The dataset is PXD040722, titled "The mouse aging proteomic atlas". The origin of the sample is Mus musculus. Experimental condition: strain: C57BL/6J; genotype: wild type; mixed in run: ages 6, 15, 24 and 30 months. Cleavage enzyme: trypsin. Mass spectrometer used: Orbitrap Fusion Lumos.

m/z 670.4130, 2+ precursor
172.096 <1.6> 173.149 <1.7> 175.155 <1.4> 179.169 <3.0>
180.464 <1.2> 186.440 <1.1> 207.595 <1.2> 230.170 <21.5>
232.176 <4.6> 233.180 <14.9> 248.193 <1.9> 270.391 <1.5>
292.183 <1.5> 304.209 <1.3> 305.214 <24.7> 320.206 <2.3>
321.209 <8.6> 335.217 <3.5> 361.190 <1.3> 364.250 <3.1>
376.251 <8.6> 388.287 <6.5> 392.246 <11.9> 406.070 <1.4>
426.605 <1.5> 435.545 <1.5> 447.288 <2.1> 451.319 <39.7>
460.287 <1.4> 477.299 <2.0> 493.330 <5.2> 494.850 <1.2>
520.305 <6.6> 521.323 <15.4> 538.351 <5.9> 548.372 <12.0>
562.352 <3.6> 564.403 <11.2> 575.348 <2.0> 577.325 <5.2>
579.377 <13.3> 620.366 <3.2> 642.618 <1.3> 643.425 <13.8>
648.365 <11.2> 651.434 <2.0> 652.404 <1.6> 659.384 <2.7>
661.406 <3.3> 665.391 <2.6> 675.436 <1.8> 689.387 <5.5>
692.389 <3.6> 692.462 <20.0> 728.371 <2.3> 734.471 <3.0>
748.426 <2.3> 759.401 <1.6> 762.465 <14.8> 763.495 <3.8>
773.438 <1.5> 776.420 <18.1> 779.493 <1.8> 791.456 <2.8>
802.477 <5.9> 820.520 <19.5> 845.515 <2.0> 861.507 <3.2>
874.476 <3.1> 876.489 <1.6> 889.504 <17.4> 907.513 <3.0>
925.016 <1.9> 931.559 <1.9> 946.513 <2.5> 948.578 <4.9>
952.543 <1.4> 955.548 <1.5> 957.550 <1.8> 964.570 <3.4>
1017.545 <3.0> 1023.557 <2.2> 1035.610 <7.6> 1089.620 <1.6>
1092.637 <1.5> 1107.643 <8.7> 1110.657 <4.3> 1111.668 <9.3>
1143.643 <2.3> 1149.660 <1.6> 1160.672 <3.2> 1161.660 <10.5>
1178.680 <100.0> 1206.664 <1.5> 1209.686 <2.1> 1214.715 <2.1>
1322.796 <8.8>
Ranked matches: {"(tmtpro)-SQGAQLK(tmtpro)": "99%"}
Mods: a TMTpro tag on the N-terminus and a TMTpro tag on K7 | Chemical formula: C46[13C]14H104N12[15N]4O17 | Calculated monoisotopic mass: 1338.8116 Da | Backbone bonds with an ion: 6 of 6 | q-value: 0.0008 | Neutral mass: 1338.811 Da
Peak identities:
ion	m/z
cleaved tag	305.214
a1	364.250
b1	392.246
y1	451.319
b2	520.305
y2	564.403
b3	577.325
a4	620.366
b4	648.365
p-18^2	661.406
y3-17	675.436
y3	692.462
a5	748.426
b5-17	759.401
y4	763.495
b5	776.420
y5	820.520
a6	861.507
b6	889.504
y6-17	931.559
y6	948.578